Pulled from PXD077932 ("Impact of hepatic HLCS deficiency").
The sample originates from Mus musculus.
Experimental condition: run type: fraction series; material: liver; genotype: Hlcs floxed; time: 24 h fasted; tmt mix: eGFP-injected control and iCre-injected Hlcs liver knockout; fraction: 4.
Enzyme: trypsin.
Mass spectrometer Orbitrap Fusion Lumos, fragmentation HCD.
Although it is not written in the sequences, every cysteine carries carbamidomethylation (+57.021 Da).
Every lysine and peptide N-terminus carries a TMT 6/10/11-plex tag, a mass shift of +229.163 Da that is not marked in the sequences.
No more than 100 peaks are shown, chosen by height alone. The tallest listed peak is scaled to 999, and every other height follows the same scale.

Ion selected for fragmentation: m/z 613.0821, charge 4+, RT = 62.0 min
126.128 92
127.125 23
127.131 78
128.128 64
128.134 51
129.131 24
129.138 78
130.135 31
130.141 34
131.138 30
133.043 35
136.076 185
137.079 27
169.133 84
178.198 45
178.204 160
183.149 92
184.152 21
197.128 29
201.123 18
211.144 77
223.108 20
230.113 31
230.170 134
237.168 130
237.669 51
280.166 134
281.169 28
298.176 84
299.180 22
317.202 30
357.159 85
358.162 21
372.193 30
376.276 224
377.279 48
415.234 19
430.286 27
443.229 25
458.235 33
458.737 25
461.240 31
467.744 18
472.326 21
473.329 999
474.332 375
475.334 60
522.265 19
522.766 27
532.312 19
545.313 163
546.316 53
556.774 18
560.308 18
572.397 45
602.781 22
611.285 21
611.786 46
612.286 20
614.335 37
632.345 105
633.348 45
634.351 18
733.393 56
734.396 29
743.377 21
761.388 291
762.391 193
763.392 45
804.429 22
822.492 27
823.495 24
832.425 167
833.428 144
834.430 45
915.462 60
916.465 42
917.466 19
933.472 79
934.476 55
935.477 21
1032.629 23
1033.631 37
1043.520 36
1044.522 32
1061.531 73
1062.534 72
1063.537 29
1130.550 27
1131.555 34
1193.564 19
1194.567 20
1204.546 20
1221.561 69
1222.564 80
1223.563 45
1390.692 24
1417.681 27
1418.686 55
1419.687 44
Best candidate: SLDSEATQCPVPLSYVPK (99%)
Mass error: +0.7 ppm; Matched intensity: 87%; Cleavages seen: 14 of 17; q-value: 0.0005; Residues the ladder does not order: P10-V11, P12-L13, S14-Y15
Fragment annotation: y2+ 473.329, y2+ M+1 474.332, b5+ 761.388, y1+ 376.276, b5+ M+1 762.391, imm Y 136.076, b6+ 832.425, b3+ 545.313, b6+ M+1 833.428, internal-PLS-H2O 280.166, whole tag 230.170, y2++ 237.168, b4+ 632.345, reporter ion 126.128, internal-PL-CO 183.149, internal-CPV 357.159, internal-PV-CO 169.133, internal-PLS 298.176, b9+ M+1 1222.564, b7+ 933.472, reporter ion 129.138, reporter ion 127.131, internal-PL 211.144, b8+ 1061.531, b8+ M+1 1062.534, b9+ 1221.561, reporter ion 128.128, b7-H2O+ 915.462, y2+ M+2 475.334, a5+ 733.393, b7+ M+1 934.476, b3+ M+1 546.316, reporter ion 128.134, y2++ M+1 237.669, y1+ M+1 377.279, b4+ M+1 633.348, b9+ M+2 1223.563, b6+ M+2 834.430, b5+ M+2 763.392, y3+ 572.397, b7-H2O+ M+1 916.465, b8-H2O+ 1043.520, imm C(cam) 133.043, reporter ion 130.141, b8-H2O+ M+1 1044.522, internal-PLSY 461.240, internal-TQ 230.113, reporter ion 130.135, reporter ion 131.138, b1+ 317.202, b8+ M+2 1063.537, internal-PV 197.128, a5+ M+1 734.396, internal-PLS-H2O M+1 281.169, b2+ 430.286, imm Y M+1 137.079, b11+ 1417.681, y5+ 822.492, y5+ M+1 823.495, reporter ion 129.131, y7+ 1032.629, reporter ion 127.125, internal-PLS M+1 299.180, a6+ 804.429, internal-CPV M+1 358.162, b5-H2O+ 743.377, internal-PL-CO M+1 184.152, b7+ M+2 935.477, b9-NH3+ 1204.546, a9+ M+1 1194.567, b7-H2O+ M+2 917.466, a9+ 1193.564, internal-PLSYV 560.308, internal-LS 201.123, b4+ M+2 634.351